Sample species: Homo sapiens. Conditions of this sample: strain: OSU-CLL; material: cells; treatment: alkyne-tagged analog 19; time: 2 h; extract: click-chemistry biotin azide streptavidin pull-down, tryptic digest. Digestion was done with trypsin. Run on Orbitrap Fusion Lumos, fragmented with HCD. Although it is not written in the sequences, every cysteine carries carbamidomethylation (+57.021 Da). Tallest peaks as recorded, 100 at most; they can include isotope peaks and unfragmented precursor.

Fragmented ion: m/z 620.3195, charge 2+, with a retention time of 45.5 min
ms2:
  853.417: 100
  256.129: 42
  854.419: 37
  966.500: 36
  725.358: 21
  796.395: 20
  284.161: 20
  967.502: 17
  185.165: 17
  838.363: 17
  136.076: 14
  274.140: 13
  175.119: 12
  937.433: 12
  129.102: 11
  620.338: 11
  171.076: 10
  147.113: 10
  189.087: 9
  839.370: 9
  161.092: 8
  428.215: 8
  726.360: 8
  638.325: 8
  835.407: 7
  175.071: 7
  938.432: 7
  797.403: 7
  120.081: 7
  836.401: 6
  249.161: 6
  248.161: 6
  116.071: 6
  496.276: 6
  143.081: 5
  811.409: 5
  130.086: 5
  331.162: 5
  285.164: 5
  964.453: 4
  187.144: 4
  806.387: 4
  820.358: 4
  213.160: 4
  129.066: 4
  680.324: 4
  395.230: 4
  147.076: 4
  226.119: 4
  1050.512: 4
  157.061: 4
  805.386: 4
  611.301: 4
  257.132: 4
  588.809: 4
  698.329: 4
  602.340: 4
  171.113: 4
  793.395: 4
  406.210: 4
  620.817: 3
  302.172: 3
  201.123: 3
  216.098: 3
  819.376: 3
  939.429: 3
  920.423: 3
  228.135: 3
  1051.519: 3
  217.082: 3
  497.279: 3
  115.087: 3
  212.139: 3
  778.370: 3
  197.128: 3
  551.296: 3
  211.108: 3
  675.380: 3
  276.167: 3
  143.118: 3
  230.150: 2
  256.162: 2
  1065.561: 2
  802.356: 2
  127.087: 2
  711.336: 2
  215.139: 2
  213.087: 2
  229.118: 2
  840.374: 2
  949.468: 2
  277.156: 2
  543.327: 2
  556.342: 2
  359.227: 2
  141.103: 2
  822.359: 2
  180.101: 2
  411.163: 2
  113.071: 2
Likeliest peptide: SSVIGASSQFTR
ID confidence: 99%
Mods: none
Molecular formula: C52H86N16O19
Calculated mass: 1238.6255 Da
Mass error: -0.9 ppm
Explained intensity: 54%
Bonds covered: 9 of 11
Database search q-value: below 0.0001
Protein's organism: Homo sapiens
Precursor neutral mass: 1238.624 Da
Order not shown by the fragments: Q9-F10
Marked peaks:
120.081	imm F
129.066	internal GA
143.118	internal IG-28
147.076	a2
157.061	b2-18
171.113	internal IG
175.071	b2
175.119	y1
185.165	internal VI-28
213.160	internal VI
216.098	internal SQ
256.129	b3-18
257.132	b3-18 isotope
274.140	b3
276.167	y2
406.210	y3-17
551.296	y4
638.325	y5
725.358	y6
726.360	y6 isotope
796.395	y7
797.403	y7 isotope
835.407	y8-18
853.417	y8
854.419	y8 isotope
949.468	y9-17
966.500	y9
967.502	y9 isotope
1065.561	y10